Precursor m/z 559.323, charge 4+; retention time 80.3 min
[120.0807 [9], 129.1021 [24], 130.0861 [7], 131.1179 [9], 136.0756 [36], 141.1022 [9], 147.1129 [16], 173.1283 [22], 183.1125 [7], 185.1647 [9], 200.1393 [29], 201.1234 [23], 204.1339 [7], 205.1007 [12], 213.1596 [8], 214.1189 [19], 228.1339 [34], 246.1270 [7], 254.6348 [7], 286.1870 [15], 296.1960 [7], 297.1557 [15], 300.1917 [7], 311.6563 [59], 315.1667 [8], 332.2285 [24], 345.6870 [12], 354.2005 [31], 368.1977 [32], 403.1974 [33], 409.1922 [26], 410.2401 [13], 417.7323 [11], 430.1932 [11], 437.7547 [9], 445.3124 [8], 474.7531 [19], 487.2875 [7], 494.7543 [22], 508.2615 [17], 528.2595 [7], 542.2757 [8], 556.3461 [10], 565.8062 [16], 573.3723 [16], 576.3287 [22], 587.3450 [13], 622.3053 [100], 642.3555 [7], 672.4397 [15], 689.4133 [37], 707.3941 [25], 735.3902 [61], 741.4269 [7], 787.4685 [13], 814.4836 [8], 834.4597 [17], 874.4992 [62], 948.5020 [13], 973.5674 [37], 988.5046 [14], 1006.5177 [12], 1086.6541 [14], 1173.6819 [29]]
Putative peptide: RHDVNIVNLSLVSDVQIK(+57.02)K [likely]
Neutral mass: 2233.263 Da
Ions assigned:
- 129.1021: y1-18
- 130.0861: y1-17
- 147.1129: y1
- 173.1283: int. LS-28
- 183.1125: int. LS-18
- 185.1647: int. IV-28
- 200.1393: int. NI-28
- 201.1234: int. LS
- 205.1007: b3^2
- 213.1596: int. IV
- 214.1189: int. VN
- 228.1339: int. NI
- 254.6348: b4^2
- 297.1557: int. NLS-18
- 300.1917: int. SLV
- 311.6563: b5^2
- 315.1667: int. NLS
- 332.2285: y2
- 368.1977: b6^2
- 409.1922: b3
- 417.7323: b7^2
- 430.1932: int. SDVQ
- 437.7547: y7^2
- 445.3124: y3
- 474.7531: b8^2
- 487.2875: y8^2
- 508.2615: b4
- 556.3461: y4-17
- 565.8062: b10-18^2
- 573.3723: y4
- 587.3450: y10^2
- 622.3053: b5
- 672.4397: y5
- 707.3941: a6
- 735.3902: b6
- 787.4685: y6
- 834.4597: b7
- 874.4992: y7
- 948.5020: b8
- 973.5674: y8
- 1086.6541: y9
- 1173.6819: y10

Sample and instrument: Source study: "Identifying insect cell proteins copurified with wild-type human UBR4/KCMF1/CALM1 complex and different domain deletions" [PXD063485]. The analysed material came from Trichoplusia ni. Digestion enzyme: trypsin. The fragmentation method was HCD, and the measurements were made on Orbitrap Exploris 480.